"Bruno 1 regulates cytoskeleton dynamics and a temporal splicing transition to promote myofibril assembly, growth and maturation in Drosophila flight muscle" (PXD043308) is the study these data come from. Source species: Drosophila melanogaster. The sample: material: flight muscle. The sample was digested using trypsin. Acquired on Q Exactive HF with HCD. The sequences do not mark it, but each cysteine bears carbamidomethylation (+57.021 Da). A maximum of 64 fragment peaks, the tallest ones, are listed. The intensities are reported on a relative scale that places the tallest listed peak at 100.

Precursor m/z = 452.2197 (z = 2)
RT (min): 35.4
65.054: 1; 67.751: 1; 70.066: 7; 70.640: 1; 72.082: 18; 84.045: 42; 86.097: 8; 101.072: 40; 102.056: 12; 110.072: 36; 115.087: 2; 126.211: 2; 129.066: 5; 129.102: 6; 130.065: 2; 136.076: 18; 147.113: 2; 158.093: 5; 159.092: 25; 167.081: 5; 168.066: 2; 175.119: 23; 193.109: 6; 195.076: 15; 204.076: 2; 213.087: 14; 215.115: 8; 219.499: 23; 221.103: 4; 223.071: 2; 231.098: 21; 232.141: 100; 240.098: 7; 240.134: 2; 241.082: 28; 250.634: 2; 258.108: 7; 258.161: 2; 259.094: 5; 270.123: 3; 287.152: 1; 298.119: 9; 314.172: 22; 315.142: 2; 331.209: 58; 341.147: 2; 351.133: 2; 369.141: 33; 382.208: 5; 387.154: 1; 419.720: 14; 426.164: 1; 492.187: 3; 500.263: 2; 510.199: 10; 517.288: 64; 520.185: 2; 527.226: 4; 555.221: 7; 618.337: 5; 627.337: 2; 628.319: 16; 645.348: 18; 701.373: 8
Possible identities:
* EEQWVGR 99%
Modifications: none
Elemental formula: C39H58N12O13
Explained intensity: 67%
From protein: Fat-body protein 1 (Fbp1, Q04691)
Position in protein: 295-301
Neutral mass: 902.425 Da
Ions assigned:
| m/z | ion |
|---|---|
| 72.08 | immonium V |
| 84.05 | immonium E-H2O |
| 101.07 | immonium Q |
| 102.06 | a1 |
| 158.09 | y1-NH3 |
| 159.09 | immonium W |
| 175.12 | y1 |
| 215.12 | y2-NH3 |
| 231.10 | a2 |
| 232.14 | y2 |
| 240.10 | internal EQ-H2O |
| 241.08 | b2-H2O |
| 250.63 | y4-NH3++ |
| 258.11 | internal EQ |
| 259.09 | b2 |
| 331.21 | y3 |
| 369.14 | b3-H2O |
| 387.15 | b3 |
| 500.26 | y4-NH3 |
| 517.29 | y4 |
| 555.22 | b4-H2O |
| 628.32 | y5-NH3 |
| 645.35 | y5 |